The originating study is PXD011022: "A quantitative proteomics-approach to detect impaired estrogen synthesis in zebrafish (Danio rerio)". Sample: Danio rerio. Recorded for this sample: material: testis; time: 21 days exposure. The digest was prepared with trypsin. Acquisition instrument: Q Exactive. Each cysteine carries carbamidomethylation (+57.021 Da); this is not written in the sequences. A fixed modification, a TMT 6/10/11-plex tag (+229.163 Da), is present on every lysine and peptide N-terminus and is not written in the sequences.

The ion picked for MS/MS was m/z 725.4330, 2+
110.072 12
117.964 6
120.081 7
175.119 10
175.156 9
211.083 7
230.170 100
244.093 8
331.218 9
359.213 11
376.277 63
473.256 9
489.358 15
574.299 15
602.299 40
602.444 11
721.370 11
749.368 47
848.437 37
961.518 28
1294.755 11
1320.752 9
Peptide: ENEFVLLK
ID confidence: low, 50%
Next best: ENEFVLIK [low, 50%]
I/L variants: identical fragment masses.
Precursor neutral mass: 1448.851 Da
Peak identities for the leading candidate: y1 376.277, y2 489.358, y3 602.444, b1 359.213, b2 473.256, b3 602.299, b4 749.368, b5 848.437, b6 961.518, a1 331.218, a3 574.299, a4 721.370, NE internal 244.093, immonium F 120.081, tag ion 230.170